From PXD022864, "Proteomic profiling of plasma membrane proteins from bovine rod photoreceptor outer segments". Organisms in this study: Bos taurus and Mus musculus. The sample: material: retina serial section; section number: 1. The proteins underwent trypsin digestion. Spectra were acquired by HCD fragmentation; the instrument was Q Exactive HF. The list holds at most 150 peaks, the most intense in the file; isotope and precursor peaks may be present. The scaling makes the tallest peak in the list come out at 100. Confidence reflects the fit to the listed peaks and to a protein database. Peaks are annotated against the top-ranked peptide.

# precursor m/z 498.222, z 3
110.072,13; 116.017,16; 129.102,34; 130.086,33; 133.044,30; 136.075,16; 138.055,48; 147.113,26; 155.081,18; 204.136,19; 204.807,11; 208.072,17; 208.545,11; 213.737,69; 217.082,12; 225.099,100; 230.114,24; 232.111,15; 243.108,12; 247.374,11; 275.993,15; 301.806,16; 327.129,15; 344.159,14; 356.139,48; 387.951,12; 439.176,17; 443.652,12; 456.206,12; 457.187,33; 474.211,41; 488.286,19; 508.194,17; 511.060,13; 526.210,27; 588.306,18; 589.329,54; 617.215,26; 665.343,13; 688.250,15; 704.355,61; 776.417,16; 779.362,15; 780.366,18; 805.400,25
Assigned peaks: 147.113 is y1, 488.286 is y4, 589.329 is y5, 704.355 is y6, 805.400 is y7, 225.099 is b2, 356.139 is b3, 457.187 is b4, 617.215 is b5, 688.250 is b6, 129.102 is y1-18, 130.086 is y1-17, 439.176 is b4-18, 217.082 is int(TD), 230.114 is int(TQ), 243.108 is int(QN), 344.159 is int(TQN), 110.072 is immonium H, 133.044 is immonium C(cam)
First choice: SHMTC(cam)ATDTQNVK
Probability: 99%
Modifications: carbamidomethylation on C5
Calculated monoisotopic mass: 1491.6446 Da
Share of listed intensity explained: 54%
Residues whose order the peaks leave open: S1-H2, Q10-V12